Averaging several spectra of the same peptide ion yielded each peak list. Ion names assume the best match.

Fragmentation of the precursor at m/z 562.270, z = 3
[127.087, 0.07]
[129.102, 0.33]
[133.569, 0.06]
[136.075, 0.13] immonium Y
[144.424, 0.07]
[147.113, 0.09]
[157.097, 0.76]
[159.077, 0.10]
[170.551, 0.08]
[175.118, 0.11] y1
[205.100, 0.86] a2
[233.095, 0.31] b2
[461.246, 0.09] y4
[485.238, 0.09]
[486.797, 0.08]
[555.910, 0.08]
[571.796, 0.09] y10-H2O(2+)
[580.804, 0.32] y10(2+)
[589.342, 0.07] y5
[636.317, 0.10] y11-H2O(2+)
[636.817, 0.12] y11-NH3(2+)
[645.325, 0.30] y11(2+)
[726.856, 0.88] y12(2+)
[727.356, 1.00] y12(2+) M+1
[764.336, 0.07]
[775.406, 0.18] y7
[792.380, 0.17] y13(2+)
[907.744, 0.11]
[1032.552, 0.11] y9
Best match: TMYEQEKGEKGQTR
Reliability: 0.99
Other contenders: n/a
Mods: none
Elemental formula: C69H113N21O26S
Calculated mass: 1683.7886 Da
Backbone bonds with an ion: 9 of 13
Taxon: Escherichia coli

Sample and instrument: Sample origin: Escherichia coli. Peptides were fragmented with HCD.